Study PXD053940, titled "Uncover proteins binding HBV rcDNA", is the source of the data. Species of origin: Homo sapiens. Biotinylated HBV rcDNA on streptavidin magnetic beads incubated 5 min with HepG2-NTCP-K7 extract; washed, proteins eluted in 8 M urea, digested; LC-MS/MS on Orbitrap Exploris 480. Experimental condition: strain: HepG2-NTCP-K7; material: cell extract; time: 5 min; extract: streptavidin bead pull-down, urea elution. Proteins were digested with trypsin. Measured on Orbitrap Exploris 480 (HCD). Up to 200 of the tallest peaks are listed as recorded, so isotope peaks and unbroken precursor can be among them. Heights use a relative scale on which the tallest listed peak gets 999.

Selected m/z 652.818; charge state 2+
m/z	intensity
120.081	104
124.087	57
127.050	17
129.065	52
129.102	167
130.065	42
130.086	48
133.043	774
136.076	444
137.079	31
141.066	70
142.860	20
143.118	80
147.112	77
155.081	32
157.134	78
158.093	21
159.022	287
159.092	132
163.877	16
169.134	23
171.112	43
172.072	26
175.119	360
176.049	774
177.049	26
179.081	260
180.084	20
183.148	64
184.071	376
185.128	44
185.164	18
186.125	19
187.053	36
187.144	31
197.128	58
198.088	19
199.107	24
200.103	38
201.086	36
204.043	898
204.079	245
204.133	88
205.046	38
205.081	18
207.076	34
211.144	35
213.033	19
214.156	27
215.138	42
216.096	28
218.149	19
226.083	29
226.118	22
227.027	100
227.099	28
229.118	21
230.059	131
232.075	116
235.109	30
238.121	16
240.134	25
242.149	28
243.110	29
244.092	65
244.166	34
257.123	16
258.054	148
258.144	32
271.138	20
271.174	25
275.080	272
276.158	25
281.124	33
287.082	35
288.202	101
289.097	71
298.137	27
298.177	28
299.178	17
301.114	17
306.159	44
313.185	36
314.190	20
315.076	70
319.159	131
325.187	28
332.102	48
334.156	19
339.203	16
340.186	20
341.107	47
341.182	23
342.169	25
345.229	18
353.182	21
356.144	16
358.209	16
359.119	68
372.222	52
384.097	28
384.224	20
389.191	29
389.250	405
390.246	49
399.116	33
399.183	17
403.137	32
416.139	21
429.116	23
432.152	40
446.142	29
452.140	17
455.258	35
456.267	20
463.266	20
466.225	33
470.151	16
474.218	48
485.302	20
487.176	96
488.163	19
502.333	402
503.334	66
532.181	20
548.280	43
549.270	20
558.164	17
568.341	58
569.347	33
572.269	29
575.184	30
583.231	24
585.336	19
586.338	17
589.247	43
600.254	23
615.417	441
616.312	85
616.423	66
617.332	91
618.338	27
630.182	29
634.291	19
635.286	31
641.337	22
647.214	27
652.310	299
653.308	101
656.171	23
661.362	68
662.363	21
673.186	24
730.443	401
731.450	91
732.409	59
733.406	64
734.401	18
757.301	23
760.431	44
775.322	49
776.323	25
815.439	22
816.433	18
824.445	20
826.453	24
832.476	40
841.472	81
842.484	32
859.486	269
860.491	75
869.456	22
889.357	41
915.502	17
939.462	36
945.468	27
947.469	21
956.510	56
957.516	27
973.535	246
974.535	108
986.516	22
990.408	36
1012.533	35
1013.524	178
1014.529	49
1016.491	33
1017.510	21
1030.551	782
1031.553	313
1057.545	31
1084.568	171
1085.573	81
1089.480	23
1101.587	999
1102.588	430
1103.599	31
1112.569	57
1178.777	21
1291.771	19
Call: (+43.01)-C(+57.02)AGNEDIITLR - high, 90%
Modified residues: carbamylation on the N-terminus and carbamidomethylation on C1
Monoisotopic mass: 1303.6190 Da
Share of listed intensity explained: 57%
Bonds covered: 10 of 10
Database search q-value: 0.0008
Protein: Proliferating cell nuclear antigen (PCNA, P12004)
Residues: 81-91
Organism: Homo sapiens
Order not fixed by the main ion series: none
Annotation: 129.065 [internal AG], 133.043 [C(cam) immonium], 158.093 [y1-NH3], 172.072 [internal GN], 175.119 [y1], 176.049 [a1], 187.144 [internal IT-CO], 197.128 [internal IT-H2O], 204.043 [b1], 205.046 [b1 M+1], 215.138 [internal IT], 216.096 [internal NE-CO], 226.083 [internal NE-H2O], 229.118 [internal DI], 243.110 [internal AGN], 244.092 [internal NE], 271.174 [y2-NH3], 275.080 [b2], 288.202 [y2], 301.114 [internal GNE], 332.102 [b3], 341.107 [internal NED-H2O], 359.119 [internal NED], 372.222 [y3-NH3], 389.250 [y3], 416.139 [internal GNED], 429.116 [b4-NH3], 446.142 [b4], 485.302 [y4-NH3], 502.333 [y4], 503.334 [y4 M+1], 558.164 [b5-NH3], 575.184 [b5], 615.417 [y5], 616.423 [y5 M+1], 673.186 [b6-NH3], 730.443 [y6], 731.450 [y6 M+1], 841.472 [y7-H2O], 859.486 [y7], 860.491 [y7 M+1], 956.510 [y8-NH3], 957.516 [y8-NH3 M+1], 973.535 [y8], 974.535 [y8 M+1], 1012.533 [y9-H2O], 1013.524 [y9-NH3], 1014.529 [y9-NH3 M+1], 1030.551 [y9], 1031.553 [y9 M+1], 1084.568 [y10-NH3], 1085.573 [y10-NH3 M+1], 1101.587 [y10], 1102.588 [y10 M+1], 1103.599 [y10 M+2]